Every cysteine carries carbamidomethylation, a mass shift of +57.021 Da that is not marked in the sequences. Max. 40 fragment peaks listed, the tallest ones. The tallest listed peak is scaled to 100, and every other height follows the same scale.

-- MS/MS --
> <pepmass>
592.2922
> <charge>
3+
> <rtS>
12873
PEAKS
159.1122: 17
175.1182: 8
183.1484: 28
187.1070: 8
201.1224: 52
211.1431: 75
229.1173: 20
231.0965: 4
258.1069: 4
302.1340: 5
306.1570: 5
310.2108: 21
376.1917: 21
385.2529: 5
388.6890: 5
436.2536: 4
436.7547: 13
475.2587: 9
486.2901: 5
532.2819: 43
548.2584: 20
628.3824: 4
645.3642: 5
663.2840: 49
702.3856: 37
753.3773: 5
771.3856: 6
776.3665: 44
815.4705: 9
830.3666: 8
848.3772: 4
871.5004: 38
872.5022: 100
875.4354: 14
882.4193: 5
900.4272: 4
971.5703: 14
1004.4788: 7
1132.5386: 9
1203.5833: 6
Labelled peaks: [(201.1224, "a2"), (663.2840, "y5"), (776.3665, "y6"), (229.1173, "b2"), (548.2584, "y4"), (875.4354, "y7"), (1132.5386, "y10"), (175.1182, "y1"), (1004.4788, "y8"), (1203.5833, "y11"), (771.3856, "b8"), (753.3773, "b8-H2O"), (302.1340, "int TEA"), (306.1570, "y2"), (388.6890, "y6 2+"), (882.4193, "b9-H2O"), (900.4272, "b9"), (258.1069, "int EAG")]
Top hit: DILTEAGAEVLDNQMR, near certain
Modified residues: none
Chemical formula: C73H123N21O28S
Calculated monoisotopic mass: 1773.8567 Da
Precursor error: -1.1 ppm
Matched intensity: 36%
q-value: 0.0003
Observed mass: 1773.855 Da
Residues the ladder does not order: D1-I2, L3-E5, G7-A8, N13-Q14

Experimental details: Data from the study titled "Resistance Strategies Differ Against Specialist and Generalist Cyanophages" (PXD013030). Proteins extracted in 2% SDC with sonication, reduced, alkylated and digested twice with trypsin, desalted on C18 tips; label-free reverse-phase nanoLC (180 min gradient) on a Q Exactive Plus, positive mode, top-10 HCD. The sample: organism: Synechococcus; treatment: cyanophage infection. Enzyme used for proteolysis: trypsin. The spectra were recorded with HCD fragmentation.